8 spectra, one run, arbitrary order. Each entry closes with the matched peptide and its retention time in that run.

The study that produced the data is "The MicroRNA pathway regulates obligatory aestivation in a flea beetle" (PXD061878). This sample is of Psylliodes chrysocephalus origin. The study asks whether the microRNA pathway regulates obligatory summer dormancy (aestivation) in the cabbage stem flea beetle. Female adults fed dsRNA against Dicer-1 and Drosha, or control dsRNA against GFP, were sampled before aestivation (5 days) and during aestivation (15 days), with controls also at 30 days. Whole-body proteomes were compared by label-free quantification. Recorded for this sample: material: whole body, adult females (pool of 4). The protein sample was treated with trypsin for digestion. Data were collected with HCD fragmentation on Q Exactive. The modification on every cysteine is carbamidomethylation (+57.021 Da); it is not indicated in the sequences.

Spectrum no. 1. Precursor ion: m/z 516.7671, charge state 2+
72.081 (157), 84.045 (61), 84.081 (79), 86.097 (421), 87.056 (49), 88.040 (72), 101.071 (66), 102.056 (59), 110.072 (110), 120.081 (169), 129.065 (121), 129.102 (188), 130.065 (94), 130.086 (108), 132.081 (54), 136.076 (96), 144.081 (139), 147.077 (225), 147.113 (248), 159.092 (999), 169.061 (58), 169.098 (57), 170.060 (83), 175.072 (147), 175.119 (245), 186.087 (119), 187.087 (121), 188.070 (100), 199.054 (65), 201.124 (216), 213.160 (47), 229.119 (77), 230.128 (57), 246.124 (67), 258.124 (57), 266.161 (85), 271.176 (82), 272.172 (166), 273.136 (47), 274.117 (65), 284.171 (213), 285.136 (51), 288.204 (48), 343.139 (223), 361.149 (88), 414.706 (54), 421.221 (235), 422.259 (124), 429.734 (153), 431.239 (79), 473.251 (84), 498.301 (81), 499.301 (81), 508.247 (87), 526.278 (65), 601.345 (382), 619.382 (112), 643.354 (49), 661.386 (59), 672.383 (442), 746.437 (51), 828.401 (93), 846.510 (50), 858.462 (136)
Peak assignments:
* 84.081 = imm K-NH3
* 86.097 = imm L/I
* 101.071 = internal-AG-CO
* 110.072 = imm H
* 120.081 = imm F
* 129.065 = internal-AG
* 129.102 = y1-H2O
* 130.086 = y1-NH3
* 147.077 = a2
* 147.113 = y1
* 159.092 = imm W
* 175.072 = b2
* 230.128 = internal-WA-CO
* 246.124 = internal-SW-CO
* 258.124 = internal-WA
* 266.161 = y2-H2O
* 274.117 = internal-SW
* 284.171 = y2
* 285.136 = internal-FH
* 343.139 = b3-H2O
* 361.149 = b3
* 421.221 = y7-NH3^2
* 429.734 = y7^2
* 431.239 = y3
* 473.251 = y8^2
* 601.345 = y5
* 672.383 = y6
* 858.462 = y7
Possible sequences:
1. SSWAGLFHK (99%)
Eluted at 31.6 min

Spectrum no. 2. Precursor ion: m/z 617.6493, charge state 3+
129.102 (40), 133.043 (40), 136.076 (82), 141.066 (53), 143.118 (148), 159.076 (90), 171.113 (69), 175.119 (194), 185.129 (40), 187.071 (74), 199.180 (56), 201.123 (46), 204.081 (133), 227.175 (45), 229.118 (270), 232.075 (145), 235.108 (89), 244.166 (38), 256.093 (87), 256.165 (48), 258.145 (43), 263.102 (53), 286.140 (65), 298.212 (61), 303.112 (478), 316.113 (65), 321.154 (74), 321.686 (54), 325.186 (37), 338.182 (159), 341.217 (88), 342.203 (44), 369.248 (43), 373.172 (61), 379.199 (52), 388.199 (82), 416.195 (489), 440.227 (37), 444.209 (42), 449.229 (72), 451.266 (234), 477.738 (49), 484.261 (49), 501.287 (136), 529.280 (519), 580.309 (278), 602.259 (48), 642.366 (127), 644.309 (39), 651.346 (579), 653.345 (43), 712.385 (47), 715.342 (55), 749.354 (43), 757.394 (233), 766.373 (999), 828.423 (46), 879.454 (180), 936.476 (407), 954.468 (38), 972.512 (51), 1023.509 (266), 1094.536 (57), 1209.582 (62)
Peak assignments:
* 133.043 = a1
* 136.076 = imm Y
* 141.066 = internal-AS-H2O
* 143.118 = internal-GL-CO
* 159.076 = internal-AS
* 171.113 = internal-GL
* 175.119 = y1
* 185.129 = internal-AL
* 187.071 = internal-DA
* 199.180 = internal-LI-CO
* 201.123 = internal-LD-CO
* 204.081 = a2
* 227.175 = internal-LI
* 229.118 = internal-LD
* 232.075 = b2
* 256.165 = internal-AAL
* 258.145 = internal-SGL
* 286.140 = internal-GLD
* 298.212 = internal-ALI
* 303.112 = b3
* 316.113 = internal-DAE
* 321.154 = y2-NH3
* 338.182 = y2
* 342.203 = internal-ILD
* 369.248 = internal-AALI
* 373.172 = internal-SGLD
* 388.199 = a4
* 416.195 = b4
* 440.227 = y7^2
* 451.266 = y3
* 501.287 = a5
* 529.280 = b5
* 580.309 = y4
* 642.366 = b6
* 651.346 = y5
* 757.394 = b7
* 766.373 = y6
* 828.423 = b8
* 879.454 = y7
* 936.476 = y8
* 954.468 = b10-H2O
* 1023.509 = y9
* 1209.582 = y11
Possible sequences:
1. CAALILDASGLDAELYR (99%)
Eluted at 73.0 min

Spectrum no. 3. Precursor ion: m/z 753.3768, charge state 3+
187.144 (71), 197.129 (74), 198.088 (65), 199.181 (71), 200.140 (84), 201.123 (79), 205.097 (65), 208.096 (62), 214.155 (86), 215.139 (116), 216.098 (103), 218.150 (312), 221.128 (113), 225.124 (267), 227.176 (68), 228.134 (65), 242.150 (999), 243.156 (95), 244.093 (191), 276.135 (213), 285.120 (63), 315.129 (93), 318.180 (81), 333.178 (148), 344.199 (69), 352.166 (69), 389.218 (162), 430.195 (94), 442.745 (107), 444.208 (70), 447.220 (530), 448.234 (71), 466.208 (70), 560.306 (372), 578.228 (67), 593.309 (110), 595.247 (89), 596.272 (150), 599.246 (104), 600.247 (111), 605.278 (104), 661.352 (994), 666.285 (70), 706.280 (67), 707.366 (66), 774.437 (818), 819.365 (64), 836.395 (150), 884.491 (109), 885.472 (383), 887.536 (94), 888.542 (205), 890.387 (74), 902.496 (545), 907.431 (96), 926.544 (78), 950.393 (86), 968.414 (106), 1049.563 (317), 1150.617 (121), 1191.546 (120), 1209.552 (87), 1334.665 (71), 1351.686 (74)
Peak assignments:
* 187.144 = internal-LT-CO
* 197.129 = internal-LT-H2O
* 198.088 = internal-NT-H2O
* 200.140 = y2-H2O
* 201.123 = y2-NH3
* 205.097 = internal-FG
* 214.155 = a2
* 215.139 = internal-LT
* 216.098 = internal-NT
* 218.150 = y2
* 225.124 = b2-NH3
* 228.134 = internal-IN
* 242.150 = b2
* 243.156 = b2+i
* 244.093 = internal-NE
* 276.135 = internal-QF
* 315.129 = internal-NEA
* 333.178 = y3
* 352.166 = internal-FGF
* 389.218 = b3
* 430.195 = y4-NH3
* 442.745 = y8-H2O^2
* 444.208 = internal-TIND
* 447.220 = y4
* 466.208 = internal-FGFN
* 560.306 = y5
* 593.309 = b5
* 661.352 = y6
* 774.437 = y7
* 819.365 = b7-NH3
* 836.395 = b7
* 884.491 = y8-H2O
* 885.472 = y8-NH3
* 902.496 = y8
* 907.431 = b8
* 1049.563 = y9
* 1150.617 = y10
* 1191.546 = b11-H2O
* 1209.552 = b11
* 1334.665 = y12-NH3
* 1351.686 = y12
Possible sequences:
1. LQFGFNEASNTFQLTINDAK (99%)
Eluted at 72.0 min

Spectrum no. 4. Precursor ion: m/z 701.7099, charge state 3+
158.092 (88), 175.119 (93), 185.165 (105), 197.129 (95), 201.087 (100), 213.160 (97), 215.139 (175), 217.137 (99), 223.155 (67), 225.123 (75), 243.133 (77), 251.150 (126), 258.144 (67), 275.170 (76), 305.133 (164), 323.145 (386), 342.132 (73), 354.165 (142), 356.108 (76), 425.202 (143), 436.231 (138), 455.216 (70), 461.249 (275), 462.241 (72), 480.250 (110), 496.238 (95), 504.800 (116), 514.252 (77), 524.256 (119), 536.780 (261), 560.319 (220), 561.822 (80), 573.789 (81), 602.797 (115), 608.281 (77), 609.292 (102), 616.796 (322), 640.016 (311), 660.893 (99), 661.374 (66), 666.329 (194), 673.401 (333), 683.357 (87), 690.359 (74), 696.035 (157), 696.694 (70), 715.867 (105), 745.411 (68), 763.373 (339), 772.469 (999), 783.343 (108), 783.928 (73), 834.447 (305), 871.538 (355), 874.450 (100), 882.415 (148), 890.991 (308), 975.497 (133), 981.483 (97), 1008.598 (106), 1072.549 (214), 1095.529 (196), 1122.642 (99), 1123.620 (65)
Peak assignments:
* 158.092 = a2
* 175.119 = y1
* 185.165 = internal-VL-CO
* 197.129 = internal-LT-H2O
* 213.160 = internal-VL
* 215.139 = internal-LT
* 223.155 = internal-HL-CO
* 251.150 = internal-HL
* 305.133 = b3-H2O
* 323.145 = b3
* 436.231 = b4
* 461.249 = y5
* 504.800 = y10^2
* 560.319 = y6
* 561.822 = y11^2
* 608.281 = b11-NH3^2
* 616.796 = b11^2
* 640.016 = y18^3
* 660.893 = y13^2
* 666.329 = b12^2
* 673.401 = y7
* 696.035 = precursor-NH3^3
* 715.867 = b13^2
* 772.469 = y8
* 783.343 = b7
* 783.928 = y15^2
* 834.447 = y16^2
* 871.538 = y9
* 882.415 = b8
* 890.991 = y17^2
* 981.483 = b9
* 1008.598 = y10
* 1095.529 = b10
* 1122.642 = y11
Possible sequences:
1. NAHLTMDVVNHVVLVGAGTR (99%)
Eluted at 45.3 min

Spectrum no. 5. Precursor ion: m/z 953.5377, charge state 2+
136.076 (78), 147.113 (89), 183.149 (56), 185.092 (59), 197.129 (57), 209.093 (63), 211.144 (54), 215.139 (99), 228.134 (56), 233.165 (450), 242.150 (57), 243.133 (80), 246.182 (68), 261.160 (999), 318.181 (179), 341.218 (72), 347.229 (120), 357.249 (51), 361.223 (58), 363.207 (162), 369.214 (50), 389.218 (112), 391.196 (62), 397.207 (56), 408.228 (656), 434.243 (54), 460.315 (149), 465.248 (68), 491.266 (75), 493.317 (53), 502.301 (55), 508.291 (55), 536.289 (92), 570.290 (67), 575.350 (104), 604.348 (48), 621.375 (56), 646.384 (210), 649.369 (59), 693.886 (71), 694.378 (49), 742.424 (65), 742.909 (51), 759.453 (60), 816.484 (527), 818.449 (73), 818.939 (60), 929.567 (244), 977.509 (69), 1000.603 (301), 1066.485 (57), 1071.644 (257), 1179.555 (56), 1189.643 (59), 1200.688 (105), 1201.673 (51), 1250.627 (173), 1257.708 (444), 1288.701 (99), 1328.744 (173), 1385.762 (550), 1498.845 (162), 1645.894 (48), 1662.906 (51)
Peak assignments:
* 147.113 = y1
* 197.129 = internal-LT-H2O
* 215.139 = internal-LT
* 233.165 = a2
* 242.150 = internal-LGA
* 246.182 = y2
* 261.160 = b2
* 318.181 = internal-FLG
* 347.229 = y3
* 389.218 = internal-FLGA
* 408.228 = b3
* 460.315 = y4
* 621.375 = a6
* 646.384 = y6
* 649.369 = b6
* 759.453 = y7
* 816.484 = y8
* 929.567 = y9
* 977.509 = b10
* 1000.603 = y10
* 1071.644 = y11
* 1200.688 = y12
* 1257.708 = y13
* 1328.744 = y14
* 1385.762 = y15
* 1498.845 = y16
Possible sequences:
1. FLFLGAGEAAIGIADLTVK (99%)
Eluted at 84.8 min

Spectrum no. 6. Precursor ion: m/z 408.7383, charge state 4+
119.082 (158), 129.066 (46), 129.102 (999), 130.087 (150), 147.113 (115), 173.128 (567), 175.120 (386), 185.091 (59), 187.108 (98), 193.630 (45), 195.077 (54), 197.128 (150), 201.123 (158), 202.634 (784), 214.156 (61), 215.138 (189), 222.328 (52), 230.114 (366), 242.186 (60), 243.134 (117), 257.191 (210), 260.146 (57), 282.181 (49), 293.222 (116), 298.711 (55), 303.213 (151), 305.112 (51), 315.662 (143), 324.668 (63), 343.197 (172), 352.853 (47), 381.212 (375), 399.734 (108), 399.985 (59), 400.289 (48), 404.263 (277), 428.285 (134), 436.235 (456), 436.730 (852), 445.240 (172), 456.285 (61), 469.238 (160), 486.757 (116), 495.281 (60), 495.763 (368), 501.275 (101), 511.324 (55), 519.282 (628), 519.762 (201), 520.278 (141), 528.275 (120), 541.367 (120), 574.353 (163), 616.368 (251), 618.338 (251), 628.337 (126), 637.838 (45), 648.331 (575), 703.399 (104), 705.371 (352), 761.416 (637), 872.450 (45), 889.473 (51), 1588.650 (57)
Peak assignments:
* 173.128 = internal-SL-CO
* 175.120 = y1
* 187.108 = internal-VS
* 193.630 = y3-H2O^2
* 197.128 = internal-LT-H2O
* 201.123 = internal-SL
* 202.634 = y3^2
* 215.138 = internal-LT
* 230.114 = internal-TQ
* 242.186 = b2
* 243.134 = internal-LE
* 260.146 = y4^2
* 303.213 = y2
* 315.662 = y5-H2O^2
* 324.668 = y5^2
* 343.197 = internal-TQL
* 381.212 = y6^2
* 400.289 = a4
* 404.263 = y3
* 428.285 = b4
* 436.235 = y7-H2O^2
* 436.730 = y7-NH3^2
* 445.240 = y7^2
* 486.757 = y8-H2O^2
* 495.763 = y8^2
* 501.275 = y4-H2O
* 519.282 = y4
* 541.367 = b5
* 637.838 = y11-NH3^2
* 648.331 = y5
* 761.416 = y6
* 872.450 = y7-NH3
* 889.473 = y7
Possible sequences:
1. IKVSLTTQLEDTKR (99%)
Eluted at 25.6 min

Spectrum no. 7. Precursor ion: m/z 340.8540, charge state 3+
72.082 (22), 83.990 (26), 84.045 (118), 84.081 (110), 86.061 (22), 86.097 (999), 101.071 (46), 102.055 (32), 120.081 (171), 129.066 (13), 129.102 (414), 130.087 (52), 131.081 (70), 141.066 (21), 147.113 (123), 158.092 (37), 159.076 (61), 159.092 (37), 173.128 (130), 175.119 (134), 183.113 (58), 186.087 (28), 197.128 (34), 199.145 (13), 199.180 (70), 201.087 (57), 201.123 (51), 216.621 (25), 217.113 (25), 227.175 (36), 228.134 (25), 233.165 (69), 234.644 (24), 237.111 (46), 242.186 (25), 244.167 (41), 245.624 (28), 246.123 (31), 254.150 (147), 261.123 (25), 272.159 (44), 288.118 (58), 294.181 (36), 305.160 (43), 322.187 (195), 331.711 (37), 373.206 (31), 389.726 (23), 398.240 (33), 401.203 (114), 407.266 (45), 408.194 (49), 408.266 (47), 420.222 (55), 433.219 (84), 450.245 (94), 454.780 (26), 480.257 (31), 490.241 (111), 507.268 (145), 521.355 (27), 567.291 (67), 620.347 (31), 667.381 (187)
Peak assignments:
* 84.045 = imm E-H2O
* 86.097 = imm L/I
* 101.071 = imm Q
* 102.055 = imm E
* 120.081 = imm F
* 131.081 = internal-SA-CO
* 141.066 = internal-SA-H2O
* 158.092 = y1-NH3
* 159.076 = internal-SA
* 173.128 = a2
* 175.119 = y1
* 183.113 = b2-H2O
* 186.087 = internal-GQ
* 201.087 = internal-AE
* 201.123 = b2
* 217.113 = y3-NH3^2
* 244.167 = a3
* 245.624 = y4-NH3^2
* 254.150 = b3-H2O
* 272.159 = b3
* 288.118 = internal-SAE
* 305.160 = y2-NH3
* 322.187 = y2
* 373.206 = a4
* 401.203 = b4
* 433.219 = y3-NH3
* 450.245 = y3
* 490.241 = y4-NH3
* 507.268 = y4
* 620.347 = y5
Possible sequences:
1. LSAELGQFR (99%)
Eluted at 32.6 min

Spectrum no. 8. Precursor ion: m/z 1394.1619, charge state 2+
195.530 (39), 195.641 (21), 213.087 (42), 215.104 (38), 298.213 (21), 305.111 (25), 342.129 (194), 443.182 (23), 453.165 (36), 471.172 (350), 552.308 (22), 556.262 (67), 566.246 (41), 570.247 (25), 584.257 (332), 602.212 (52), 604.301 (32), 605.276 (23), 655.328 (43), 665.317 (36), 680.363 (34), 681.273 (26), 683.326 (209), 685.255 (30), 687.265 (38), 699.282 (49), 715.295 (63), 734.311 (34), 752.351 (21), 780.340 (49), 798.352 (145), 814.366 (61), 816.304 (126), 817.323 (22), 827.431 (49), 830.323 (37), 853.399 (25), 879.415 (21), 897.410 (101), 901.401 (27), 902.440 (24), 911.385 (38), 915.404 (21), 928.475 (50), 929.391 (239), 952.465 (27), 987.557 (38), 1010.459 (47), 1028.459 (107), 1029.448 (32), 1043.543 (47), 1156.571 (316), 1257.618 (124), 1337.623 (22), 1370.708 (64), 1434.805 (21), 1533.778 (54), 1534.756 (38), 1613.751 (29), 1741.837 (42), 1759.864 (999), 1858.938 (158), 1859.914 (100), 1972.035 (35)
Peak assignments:
* 213.087 = internal-PD
* 215.104 = b2
* 342.129 = internal-PDE
* 471.172 = internal-PDEE
* 552.308 = y4
* 584.257 = internal-PDEEI
* 604.301 = internal-PEYLT
* 605.276 = internal-PMTFQ
* 680.363 = y5
* 683.326 = internal-PDEEIV
* 687.265 = b6
* 816.304 = b7
* 827.431 = y6
* 901.401 = a8
* 911.385 = b8-H2O
* 928.475 = y7
* 929.391 = b8
* 1010.459 = b9-H2O
* 1028.459 = b9
* 1156.571 = y9
* 1257.618 = y10
* 1370.708 = y11
* 1533.778 = y12
* 1613.751 = b14-H2O
* 1741.837 = y14-H2O
* 1759.864 = y14
* 1858.938 = y15
* 1972.035 = y16
Possible sequences:
1. DVMPDEEIVPEYLTPMTFQEYLK (99%)
Eluted at 89.3 min